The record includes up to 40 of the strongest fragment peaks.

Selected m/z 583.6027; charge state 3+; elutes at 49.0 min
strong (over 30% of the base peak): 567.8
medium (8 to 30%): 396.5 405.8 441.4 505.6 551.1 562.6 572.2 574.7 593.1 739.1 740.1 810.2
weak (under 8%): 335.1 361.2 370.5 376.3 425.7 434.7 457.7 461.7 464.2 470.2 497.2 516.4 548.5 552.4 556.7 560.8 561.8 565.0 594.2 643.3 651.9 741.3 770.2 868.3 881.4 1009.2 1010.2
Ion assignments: 335.1 [y2]; 405.8 [b5^2+]; 434.7 [y6^2+]; 441.4 [b6^2+]; 464.2 [y3]; 470.2 [y7^2+]; 505.6 [y8^2+ or b7^2+]; 593.1 [y4]; 594.2 [y4 isotope]; 643.3 [b9^2+]; 739.1 [b4]; 740.1 [y5]; 741.3 [y5 isotope]; 810.2 [b5]; 868.3 [y6]; 881.4 [b6]
First choice: [TMT6plex]-C[Carbamidomethyl]YSVAAQFEEC[Carbamidomethyl]R, probability 99%
PTMs: a TMT 6/10/11-plex tag on the N-terminus, carbamidomethylation on C1 and carbamidomethylation on C11
Elemental formula: C71[13C]4H114N19[15N]O24S2
Calculated monoisotopic mass: 1747.7861 Da
Share of listed intensity explained: 42%
Cleavages seen: 7 of 11
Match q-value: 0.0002
Protein match: DnaJ homolog subfamily C member 13 (DNAJC13, O75165)
Species: Homo sapiens
Order taken from the database: C1-V4, C11-R12

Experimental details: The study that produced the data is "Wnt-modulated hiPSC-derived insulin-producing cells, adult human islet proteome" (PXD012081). The sample was prepared from Homo sapiens. Cells and islets lysed, FASP digestion, TMT 11-plex labelling, offline basic pH reversed-phase fractionation into 12 fractions; nanoLC (Accucore C18, 2.5 h gradient) on Orbitrap Fusion with multi-notch SPS-MS3 quantification. Experimental condition: run type: fraction series; material: hiPSC-derived pancreatic endocrine cells and adult pancreatic islets (mixed in TMT pool); extract: basic pH reversed-phase peptide fraction. The digestion used trypsin. MS/MS on Orbitrap Fusion, fragmentation by CID. The fragment scans are low resolution (about ±0.5 m/z).